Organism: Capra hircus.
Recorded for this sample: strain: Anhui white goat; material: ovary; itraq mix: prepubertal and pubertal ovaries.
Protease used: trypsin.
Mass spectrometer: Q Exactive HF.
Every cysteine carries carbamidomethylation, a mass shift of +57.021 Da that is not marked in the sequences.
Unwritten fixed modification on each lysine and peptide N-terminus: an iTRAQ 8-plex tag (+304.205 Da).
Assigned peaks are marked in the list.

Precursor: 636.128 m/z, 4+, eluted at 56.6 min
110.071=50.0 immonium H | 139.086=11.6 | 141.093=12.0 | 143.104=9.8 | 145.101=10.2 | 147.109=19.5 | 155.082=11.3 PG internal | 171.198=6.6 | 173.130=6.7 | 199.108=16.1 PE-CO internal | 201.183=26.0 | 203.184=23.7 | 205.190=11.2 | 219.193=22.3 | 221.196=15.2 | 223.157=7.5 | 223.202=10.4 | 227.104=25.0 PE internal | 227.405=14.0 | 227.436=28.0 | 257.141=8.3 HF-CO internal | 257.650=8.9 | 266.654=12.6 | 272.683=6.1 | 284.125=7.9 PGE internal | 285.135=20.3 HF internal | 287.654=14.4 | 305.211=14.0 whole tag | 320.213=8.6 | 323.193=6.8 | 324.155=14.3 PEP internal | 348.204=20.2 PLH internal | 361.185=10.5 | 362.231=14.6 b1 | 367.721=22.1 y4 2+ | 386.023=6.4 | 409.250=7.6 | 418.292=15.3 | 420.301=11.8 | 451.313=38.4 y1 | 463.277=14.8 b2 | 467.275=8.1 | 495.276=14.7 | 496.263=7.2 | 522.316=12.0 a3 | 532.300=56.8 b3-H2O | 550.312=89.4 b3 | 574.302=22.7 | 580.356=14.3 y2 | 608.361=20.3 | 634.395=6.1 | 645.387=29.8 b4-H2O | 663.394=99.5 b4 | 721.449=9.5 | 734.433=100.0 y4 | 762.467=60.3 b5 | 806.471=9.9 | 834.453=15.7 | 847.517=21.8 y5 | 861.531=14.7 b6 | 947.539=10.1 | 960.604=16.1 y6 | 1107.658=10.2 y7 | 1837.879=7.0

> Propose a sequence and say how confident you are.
{"GTSIVVPEPLHFLLPGEK": "very high"}